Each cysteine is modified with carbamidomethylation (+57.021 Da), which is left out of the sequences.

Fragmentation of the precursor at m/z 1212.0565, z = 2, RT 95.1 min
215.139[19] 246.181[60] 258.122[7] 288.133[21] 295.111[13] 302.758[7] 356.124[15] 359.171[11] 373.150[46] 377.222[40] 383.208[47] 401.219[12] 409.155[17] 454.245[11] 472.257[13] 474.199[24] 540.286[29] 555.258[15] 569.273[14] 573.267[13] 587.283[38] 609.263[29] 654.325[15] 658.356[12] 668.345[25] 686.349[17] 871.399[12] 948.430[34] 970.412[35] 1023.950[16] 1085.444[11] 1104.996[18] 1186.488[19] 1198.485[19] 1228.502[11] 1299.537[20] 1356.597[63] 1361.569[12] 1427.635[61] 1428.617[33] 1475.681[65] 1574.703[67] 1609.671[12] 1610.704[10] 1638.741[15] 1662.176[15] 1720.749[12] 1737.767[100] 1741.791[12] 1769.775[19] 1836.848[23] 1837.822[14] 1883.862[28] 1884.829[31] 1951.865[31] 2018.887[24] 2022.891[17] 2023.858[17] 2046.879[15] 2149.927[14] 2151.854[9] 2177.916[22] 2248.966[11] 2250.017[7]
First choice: not identified
Neutral mass: 2422.098 Da

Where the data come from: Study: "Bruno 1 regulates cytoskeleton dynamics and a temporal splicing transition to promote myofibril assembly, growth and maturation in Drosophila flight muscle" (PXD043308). Sample origin: Drosophila melanogaster. Experimental condition: material: flight muscle. Proteins were subjected to digestion with trypsin. Tandem mass spectra were obtained on Q Exactive HF by means of HCD fragmentation.